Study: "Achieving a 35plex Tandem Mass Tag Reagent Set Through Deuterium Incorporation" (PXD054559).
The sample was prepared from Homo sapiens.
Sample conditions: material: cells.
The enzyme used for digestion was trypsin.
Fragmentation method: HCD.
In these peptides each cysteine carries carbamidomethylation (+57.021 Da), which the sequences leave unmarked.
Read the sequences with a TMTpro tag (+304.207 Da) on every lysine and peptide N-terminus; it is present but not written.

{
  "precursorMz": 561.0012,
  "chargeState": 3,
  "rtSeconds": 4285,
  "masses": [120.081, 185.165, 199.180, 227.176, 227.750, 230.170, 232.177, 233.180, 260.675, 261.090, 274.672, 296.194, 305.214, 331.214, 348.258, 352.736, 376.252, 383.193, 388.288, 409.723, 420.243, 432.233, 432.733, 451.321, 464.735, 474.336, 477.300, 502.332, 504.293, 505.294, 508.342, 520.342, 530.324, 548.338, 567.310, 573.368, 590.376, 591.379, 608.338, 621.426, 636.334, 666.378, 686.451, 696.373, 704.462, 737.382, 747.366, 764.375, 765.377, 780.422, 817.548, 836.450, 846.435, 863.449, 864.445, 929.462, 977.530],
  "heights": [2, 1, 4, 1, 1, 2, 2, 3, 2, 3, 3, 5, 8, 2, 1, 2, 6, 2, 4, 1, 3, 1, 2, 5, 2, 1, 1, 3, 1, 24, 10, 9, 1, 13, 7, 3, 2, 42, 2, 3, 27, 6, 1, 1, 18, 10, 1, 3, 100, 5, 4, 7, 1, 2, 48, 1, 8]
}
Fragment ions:
  765.377 b(4)
  864.445 b(5)
  591.379 y(3)
  636.334 b(3)
  505.294 b(2)
  704.462 y(4)
  737.382 a(4)
  520.342 y(2)
  977.530 b(6)
  305.214 intact tag
  836.450 a(5)
  376.252 b(1)
  451.321 y(1)
  296.194 y(3)(2+)
  199.180 internal-LL-28
  817.548 y(5)
  502.332 y(2)-18
  573.368 y(3)-18
  261.090 internal-EM
  608.338 a(3)
  260.675 y(2)(2+)
  352.736 y(4)(2+)
  747.366 b(4)-18
  348.258 a(1)
  686.451 y(4)-18
  846.435 b(5)-18
  227.176 internal-LL
  477.300 a(2)
Candidate: AEMEVLLAS[Dehydrated]K
ID confidence: 90%
Molecular formula: C63[13C]14H131N13[15N]4O21S; Theoretical neutral mass: 1679.9777 Da; Precursor error: +2.4 ppm; Share of listed intensity explained: 79%; Backbone bonds with an ion: 9 of 9; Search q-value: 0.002; Source protein: Plectin (PLEC, Q15149); Position in protein: 1899-1908; Protein's organism: Homo sapiens; Order not fixed by the main ion series: none